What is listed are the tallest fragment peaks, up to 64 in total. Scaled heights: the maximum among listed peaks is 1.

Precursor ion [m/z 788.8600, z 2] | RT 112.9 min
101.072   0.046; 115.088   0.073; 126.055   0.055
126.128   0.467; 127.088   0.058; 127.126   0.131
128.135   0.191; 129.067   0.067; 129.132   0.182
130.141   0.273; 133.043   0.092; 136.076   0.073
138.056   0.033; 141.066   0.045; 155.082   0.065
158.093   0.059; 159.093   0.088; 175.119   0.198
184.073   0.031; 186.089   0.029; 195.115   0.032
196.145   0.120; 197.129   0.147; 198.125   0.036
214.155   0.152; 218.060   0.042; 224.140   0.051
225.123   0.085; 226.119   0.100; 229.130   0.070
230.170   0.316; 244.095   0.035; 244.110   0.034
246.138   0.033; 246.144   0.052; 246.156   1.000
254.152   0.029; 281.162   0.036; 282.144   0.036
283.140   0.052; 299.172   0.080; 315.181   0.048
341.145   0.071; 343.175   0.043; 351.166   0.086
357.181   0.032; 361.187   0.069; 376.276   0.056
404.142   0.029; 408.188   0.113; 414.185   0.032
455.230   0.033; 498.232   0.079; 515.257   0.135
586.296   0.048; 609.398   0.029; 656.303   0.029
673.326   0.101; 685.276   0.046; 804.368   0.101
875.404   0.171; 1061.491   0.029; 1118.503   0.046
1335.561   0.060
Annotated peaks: 175.119 y1 +R, 246.156 y2 +A, 361.187 y3 +N[Deamidated], 515.257 y5 +PG, 586.296 y6 +A, 673.326 y7 +S, 804.368 y8 +M, 875.404 y9 +A, 1061.491 y10 +W, 1118.503 y11 +G, 1335.561 y13 +GC[Carbamidomethyl], 299.172 b3 +QLG, 158.093 y1-NH3, 229.130 y2-NH3, 343.175 y3-H2O, 498.232 y5-NH3, 656.303 y7-NH3, 224.140 b2-H2O, 225.123 b2-NH3, 281.162 b3-H2O, 282.144 b3-NH3, 685.276 b6-NH3, 101.072 a1, 214.155 a2, 127.088 internal PG-CO, 155.082 internal PG, 218.060 internal GC[Carbamidomethyl], 226.119 internal APG, 244.095 internal GN[Deamidated]A, 244.110 internal GW, 341.145 internal APGN[Deamidated], 404.142 internal C[Carbamidomethyl]GW, 133.043 immonium C(cam), 159.093 immonium W
Call: QLGC[Carbamidomethyl]GWAMSAPGN[Deamidated]AR, probability 90%
PTMs: carbamidomethylation on C4 and deamidation on N13; Matched intensity: 54%; Backbone bonds with an ion: 12 of 14; Source protein: Scavenger receptor cysteine-rich domain-containing protein DMBT1 (DMBT1, Q9UGM3)

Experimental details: Sample species: Homo sapiens. Sample conditions: material: induced sputum supernatant. Digestion enzyme: trypsin. Ions fragmented via HCD.